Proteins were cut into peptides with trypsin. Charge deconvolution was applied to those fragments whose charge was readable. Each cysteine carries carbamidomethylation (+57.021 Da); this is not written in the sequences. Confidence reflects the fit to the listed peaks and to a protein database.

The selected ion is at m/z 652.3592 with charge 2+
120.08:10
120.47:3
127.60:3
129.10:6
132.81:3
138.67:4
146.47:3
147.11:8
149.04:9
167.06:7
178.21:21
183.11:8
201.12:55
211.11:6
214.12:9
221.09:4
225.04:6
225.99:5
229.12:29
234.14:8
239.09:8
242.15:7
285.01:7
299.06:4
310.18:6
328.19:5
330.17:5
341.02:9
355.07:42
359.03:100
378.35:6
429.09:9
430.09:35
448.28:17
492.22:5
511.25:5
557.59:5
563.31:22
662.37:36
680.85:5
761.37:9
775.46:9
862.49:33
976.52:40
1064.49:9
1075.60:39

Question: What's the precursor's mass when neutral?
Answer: 1302.704 Da, obtained as 2 × (m/z − 1.00728).

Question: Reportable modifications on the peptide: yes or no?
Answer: None to report.

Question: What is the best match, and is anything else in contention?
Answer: EVVNSIVDTISK (near certain, 99%)

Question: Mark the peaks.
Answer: 201.12 = a2; 976.52 = y9; 1075.60 = y10; 662.37 = y6; 862.49 = y8; 229.12 = b2; 563.31 = y5; 448.28 = y4; 775.46 = y7; 214.12 = VN internal; 147.11 = y1; 234.14 = y2; 211.11 = b2-18; 129.10 = y1-18; 310.18 = b3-18; 511.25 = b5-18; 328.19 = b3

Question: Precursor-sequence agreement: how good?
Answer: Taking 652.3588 as the calculated m/z, the error equals +0.6 ppm.

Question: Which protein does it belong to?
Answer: tRNA (uracil-O(2)-)-methyltransferase (LOC113491733, A0A7E5V8S6, Trichoplusia ni), residues 464 to 475.

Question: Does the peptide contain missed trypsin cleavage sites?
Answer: Count: 0.

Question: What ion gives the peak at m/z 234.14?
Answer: The ion at m/z 234.14 is y2, corresponding to the last 2 residues (SK), charge 1+.